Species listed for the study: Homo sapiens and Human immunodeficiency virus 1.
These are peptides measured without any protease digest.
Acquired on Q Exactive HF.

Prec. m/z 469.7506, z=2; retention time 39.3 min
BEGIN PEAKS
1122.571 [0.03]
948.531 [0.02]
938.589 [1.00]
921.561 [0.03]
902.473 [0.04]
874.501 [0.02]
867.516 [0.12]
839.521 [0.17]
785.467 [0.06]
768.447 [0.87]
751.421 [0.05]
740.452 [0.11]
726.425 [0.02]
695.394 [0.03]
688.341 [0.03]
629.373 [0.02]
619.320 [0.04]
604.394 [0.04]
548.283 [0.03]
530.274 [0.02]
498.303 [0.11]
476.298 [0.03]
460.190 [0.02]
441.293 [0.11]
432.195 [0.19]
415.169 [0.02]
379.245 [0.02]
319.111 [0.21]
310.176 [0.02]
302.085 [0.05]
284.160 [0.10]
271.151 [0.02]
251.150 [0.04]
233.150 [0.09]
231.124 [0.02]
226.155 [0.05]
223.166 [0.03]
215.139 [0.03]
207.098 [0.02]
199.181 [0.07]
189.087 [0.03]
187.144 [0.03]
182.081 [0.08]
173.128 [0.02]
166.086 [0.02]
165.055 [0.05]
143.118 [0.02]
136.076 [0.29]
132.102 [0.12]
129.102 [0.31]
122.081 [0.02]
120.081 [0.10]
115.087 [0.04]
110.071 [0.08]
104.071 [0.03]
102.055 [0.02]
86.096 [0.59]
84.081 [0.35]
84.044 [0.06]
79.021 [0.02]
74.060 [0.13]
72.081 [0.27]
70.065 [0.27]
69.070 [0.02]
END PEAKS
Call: KAFNSASTL (99%)
Precursor mass error: -0.3 ppm
Observed mass: 937.487 Da
Order not shown by the fragments: K1-S5
Interpreted peaks: 74.060 = Imm-T, 84.081 = Imm-K-NH3, 86.096 = Imm-L/I, 120.081 = Imm-F, 132.102 = y1, 215.139 = y2-H2O, 233.150 = y2, 530.274 = b5-H2O, 548.283 = b5, 619.320 = b6, 688.341 = b7-H2O